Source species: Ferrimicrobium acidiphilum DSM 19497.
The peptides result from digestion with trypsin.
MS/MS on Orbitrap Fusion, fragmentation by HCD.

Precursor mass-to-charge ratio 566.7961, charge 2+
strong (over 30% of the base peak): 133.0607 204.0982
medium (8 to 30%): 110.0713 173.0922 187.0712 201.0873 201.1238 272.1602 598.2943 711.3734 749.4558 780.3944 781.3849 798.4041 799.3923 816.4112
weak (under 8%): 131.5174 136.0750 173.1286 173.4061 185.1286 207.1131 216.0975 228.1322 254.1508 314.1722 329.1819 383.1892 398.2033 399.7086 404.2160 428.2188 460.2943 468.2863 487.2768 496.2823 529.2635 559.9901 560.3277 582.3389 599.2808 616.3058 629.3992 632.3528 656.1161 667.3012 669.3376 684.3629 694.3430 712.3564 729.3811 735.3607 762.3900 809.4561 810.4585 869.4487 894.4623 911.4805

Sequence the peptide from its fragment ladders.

Since the precursor at m/z 566.7961 has charge 2+, its neutral mass is 1131.578 Da.

Reading the y ions from the C-terminus, with water plus a proton (19.018) as the start:
y1 133.0607: +114.0429 = N
y2 204.0982: +71.0375 = A
y4 404.2160: +200.1178 = maybe L/I + S, or T + V; order not shown
How far from the last y ion to MH+? 728.37 = residues left unassigned

The b series is read from the N-terminus and starts from a proton (1.007):
b2 201.0873: +200.0800 = maybe A + E; order not shown
b3 314.1722: +113.0849 = L/I
b4 428.2188: +114.0466 = N
b5 529.2635: +101.0447 = T
b7 729.3811: +200.1176 = maybe L/I + S, or T + V; order not shown
b8 816.4112: +87.0301 = S
From the last b ion up to MH+ less water: 298.16 = residues left unassigned

Between the cleavages of b 816.4112 and y 204.0982, by the precursor mass: 113.08 = L/I

Sequence with mass gaps: {200.0800}LNT{200.1176}SLAN. Mass does not tell L from I, so L stands for either.

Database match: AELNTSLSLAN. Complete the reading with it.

The gap of 200.0800 is AE, calculated 200.080.
The gap of 200.1176 is SL, calculated 200.116.
The whole peptide comes to 1131.577 Da, against 1131.578 measured.

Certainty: high
Assigned peaks:
- 133.0607: y1
- 173.0922: a2
- 173.1286: SL-CO internal
- 185.1286: LA internal
- 187.0712: y2-NH3
- 201.0873: b2
- 201.1238: SL internal
- 204.0982: y2
- 216.0975: NT internal
- 254.1508: SLA-H2O internal
- 272.1602: SLA internal
- 314.1722: b3
- 329.1819: LNT internal
- 404.2160: y4
- 428.2188: b4
- 529.2635: b5
- 711.3734: b7-H2O
- 712.3564: b7-NH3
- 729.3811: b7
- 798.4041: b8-H2O
- 799.3923: b8-NH3
- 816.4112: b8
- 911.4805: b9-H2O